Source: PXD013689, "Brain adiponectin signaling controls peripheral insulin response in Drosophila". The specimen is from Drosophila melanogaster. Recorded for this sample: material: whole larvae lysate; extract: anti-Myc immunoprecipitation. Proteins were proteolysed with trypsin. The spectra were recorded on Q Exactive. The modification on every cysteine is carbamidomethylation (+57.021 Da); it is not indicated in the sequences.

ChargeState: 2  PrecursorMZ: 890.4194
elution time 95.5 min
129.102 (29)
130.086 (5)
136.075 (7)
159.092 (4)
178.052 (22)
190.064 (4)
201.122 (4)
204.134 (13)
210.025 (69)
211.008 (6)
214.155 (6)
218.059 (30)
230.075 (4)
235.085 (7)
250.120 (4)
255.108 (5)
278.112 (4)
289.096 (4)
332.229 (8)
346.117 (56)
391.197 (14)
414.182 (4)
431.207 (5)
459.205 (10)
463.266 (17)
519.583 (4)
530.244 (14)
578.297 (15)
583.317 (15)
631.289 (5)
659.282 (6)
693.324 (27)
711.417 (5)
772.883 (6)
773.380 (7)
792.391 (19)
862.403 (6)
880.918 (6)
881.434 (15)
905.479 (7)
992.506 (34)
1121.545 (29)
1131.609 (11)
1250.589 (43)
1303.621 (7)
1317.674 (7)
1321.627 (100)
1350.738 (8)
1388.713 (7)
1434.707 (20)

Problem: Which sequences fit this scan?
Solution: GCQIAEESLVDDMKGK
Probability correct: 99%
Not ruled out: nothing close

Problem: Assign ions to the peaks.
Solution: 204.134 y_2; 332.229 y_3; 463.266 y_4; 578.297 y_5; 693.324 y_6; 792.391 y_7; 905.479 y_8; 992.506 y_9; 1121.545 y_10; 1250.589 y_11; 1321.627 y_12; 1434.707 y_13; 218.059 b_2; 346.117 b_3; 459.205 b_4; 530.244 b_5; 659.282 b_6; 129.102 y_1-H2O; 130.086 y_1-NH3; 1303.621 y_12-H2O; 772.883 y_14-H2O²⁺; 773.380 y_14-NH3²⁺; 190.064 a_2; 431.207 a_4; 631.289 a_6; 201.122 internal SL; 289.096 internal CQ